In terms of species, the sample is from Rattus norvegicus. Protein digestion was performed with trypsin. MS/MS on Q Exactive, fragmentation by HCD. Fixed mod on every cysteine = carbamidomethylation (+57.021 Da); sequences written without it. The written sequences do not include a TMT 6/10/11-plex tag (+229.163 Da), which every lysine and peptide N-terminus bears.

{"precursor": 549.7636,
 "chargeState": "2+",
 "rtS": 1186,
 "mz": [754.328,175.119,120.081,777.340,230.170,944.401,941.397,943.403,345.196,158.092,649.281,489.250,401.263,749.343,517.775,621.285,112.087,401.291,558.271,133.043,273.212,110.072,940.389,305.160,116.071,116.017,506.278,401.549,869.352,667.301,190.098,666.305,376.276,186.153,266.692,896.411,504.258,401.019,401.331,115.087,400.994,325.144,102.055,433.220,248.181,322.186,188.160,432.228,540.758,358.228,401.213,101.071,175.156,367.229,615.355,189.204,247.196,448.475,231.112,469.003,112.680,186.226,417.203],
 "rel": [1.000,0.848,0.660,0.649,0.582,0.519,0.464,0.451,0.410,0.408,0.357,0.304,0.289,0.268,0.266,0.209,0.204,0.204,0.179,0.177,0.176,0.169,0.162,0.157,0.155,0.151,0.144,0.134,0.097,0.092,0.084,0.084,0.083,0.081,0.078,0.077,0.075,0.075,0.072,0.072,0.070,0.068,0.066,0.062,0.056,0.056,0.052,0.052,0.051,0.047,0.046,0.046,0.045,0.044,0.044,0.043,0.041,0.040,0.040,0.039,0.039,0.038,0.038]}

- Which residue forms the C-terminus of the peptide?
  R, that is, arginine.

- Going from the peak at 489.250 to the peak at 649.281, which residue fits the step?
  They sit 160.031 apart, and that matches cysteine (C) with carbamidomethylation (residue mass 160.031).

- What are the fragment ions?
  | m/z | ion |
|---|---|
| 754.328 | y_6 |
| 175.119 | y_1 |
| 120.081 | Imm-F |
| 777.340 | b_5 |
| 230.170 | tag ion |
| 345.196 | b_1 |
| 158.092 | y_1-NH3 |
| 649.281 | b_4 |
| 489.250 | b_3 |
| 749.343 | a_5 |
| 621.285 | a_4 |
| 112.087 | Imm-R-NH3 |
| 133.043 | Imm-C(cam) |
| 305.160 | y_2-NH3 |
| 667.301 | y_5 |
| 433.220 | y_3-NH3 |
| 322.186 | y_2 |
| 432.228 | b_2 |
| 540.758 | prec-H2O++ |
| 101.071 | Imm-Q |

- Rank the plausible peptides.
  DSGCQFR
Chance of being right: 99%

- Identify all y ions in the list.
  y1, y2, y5 and y6.

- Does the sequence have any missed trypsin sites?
  None were missed.

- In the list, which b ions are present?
  b1, b2, b3, b4 and b5.

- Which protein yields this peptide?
  Calmodulin-regulated spectrin-associated protein 2 (Camsap2, D4AEC2), residues 1385 to 1391.